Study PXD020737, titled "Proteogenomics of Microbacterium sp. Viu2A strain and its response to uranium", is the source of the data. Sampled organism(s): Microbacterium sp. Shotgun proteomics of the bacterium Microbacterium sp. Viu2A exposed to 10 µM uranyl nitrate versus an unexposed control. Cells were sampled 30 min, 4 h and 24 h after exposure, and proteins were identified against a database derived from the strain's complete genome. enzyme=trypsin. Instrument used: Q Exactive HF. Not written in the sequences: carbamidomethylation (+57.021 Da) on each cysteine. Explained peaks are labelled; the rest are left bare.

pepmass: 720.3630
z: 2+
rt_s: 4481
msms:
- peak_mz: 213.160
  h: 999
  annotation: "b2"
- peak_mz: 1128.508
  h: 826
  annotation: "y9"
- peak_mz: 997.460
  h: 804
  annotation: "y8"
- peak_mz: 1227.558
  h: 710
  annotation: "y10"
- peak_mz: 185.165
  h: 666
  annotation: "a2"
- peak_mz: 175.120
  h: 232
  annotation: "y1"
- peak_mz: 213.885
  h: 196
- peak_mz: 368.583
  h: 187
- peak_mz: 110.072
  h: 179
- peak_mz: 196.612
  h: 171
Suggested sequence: IVVMSYQSLEDR
Probability correct: 0.90
PTMs: none
Calculated mass: 1438.7126 Da
Explained intensity: 85%
Cleavages seen: 4 of 11
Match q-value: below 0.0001
Observed mass: 1438.711 Da
Order not fixed by the main ion series: I1-V2, S5-D11